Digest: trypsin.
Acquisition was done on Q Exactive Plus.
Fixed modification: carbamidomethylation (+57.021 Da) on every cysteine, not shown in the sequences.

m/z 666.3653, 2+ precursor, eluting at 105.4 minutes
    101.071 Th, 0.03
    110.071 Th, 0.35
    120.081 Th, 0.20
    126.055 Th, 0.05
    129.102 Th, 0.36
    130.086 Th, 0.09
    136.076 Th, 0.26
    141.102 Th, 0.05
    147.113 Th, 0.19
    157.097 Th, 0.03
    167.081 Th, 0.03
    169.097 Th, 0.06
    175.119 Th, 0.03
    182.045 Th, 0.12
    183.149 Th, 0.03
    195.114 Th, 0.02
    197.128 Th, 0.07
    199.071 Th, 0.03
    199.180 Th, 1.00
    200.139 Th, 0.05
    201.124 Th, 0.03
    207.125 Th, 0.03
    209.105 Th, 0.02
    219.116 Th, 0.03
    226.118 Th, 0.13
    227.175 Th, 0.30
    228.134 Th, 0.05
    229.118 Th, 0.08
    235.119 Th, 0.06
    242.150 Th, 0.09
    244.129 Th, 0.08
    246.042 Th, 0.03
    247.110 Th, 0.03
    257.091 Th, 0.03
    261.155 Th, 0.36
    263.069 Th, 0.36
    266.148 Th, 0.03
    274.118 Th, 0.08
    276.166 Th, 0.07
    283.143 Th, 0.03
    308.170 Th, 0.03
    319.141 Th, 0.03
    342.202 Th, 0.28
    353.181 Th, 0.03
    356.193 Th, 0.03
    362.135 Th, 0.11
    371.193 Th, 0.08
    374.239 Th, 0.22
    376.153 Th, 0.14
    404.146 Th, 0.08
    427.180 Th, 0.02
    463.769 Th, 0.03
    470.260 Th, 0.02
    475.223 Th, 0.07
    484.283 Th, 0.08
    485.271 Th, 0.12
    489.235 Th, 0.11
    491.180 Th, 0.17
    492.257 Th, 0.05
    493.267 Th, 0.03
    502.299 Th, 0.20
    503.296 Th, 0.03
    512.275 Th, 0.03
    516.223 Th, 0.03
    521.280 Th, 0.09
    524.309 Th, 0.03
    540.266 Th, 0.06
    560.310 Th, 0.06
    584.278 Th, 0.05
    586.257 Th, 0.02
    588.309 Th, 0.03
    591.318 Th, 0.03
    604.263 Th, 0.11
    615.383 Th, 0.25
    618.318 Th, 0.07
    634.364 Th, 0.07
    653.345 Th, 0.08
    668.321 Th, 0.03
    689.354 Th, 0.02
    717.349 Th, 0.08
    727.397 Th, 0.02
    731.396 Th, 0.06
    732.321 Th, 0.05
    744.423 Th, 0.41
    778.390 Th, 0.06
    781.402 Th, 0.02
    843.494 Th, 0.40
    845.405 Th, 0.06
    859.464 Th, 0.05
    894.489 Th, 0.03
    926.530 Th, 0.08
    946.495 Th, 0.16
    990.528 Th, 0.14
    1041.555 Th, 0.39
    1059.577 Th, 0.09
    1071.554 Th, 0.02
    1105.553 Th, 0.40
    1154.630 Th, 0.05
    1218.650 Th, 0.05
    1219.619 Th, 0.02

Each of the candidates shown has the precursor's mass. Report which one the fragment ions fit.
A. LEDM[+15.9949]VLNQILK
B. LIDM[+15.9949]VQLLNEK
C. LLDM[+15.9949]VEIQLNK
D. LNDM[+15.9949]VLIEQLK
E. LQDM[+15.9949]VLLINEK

(C)
The number of matched b and y ions is 5 for A, 10 for B, 15 for C, 3 for D and 3 for E.

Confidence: very high, 99%
Matched peaks:
- 101.07: imm(Q)
- 129.10: y1-H2O
- 130.09: y1-NH3
- 147.11: y1
- 199.18: a2
- 200.14: LN-CO internal
- 201.12: LD-CO internal
- 219.12: M[+15.9949]V-CO internal
- 227.18: b2
- 228.13: LN internal
- 229.12: LD internal
- 242.15: IQ internal
- 244.13: y2-NH3
- 247.11: M[+15.9949]V internal
- 261.16: y2
- 263.07: DM[+15.9949] internal
- 342.20: b3
- 353.18: EIQ-H2O internal
- 356.19: QLN internal
- 362.14: DM[+15.9949]V internal
- 371.19: EIQ internal
- 374.24: y3
- 376.15: LDM[+15.9949] internal
- 470.26: VEIQ internal
- 475.22: LDM[+15.9949]V internal
- 485.27: y4-NH3
- 489.24: b4
- 491.18: DM[+15.9949]VE internal
- 502.30: y4
- 524.31: b5-CH4SO
- 560.31: a5
- 588.31: b5
- 615.38: y5
- 634.36: prec-CH4SO^2
- 689.35: a6
- 717.35: b6
- 727.40: y6-NH3
- 744.42: y6
- 843.49: y7
- 894.49: b8-CH4SO
- 926.53: y8-CH4SO
- 990.53: y8
- 1041.56: y9-CH4SO
- 1105.55: y9
- 1218.65: y10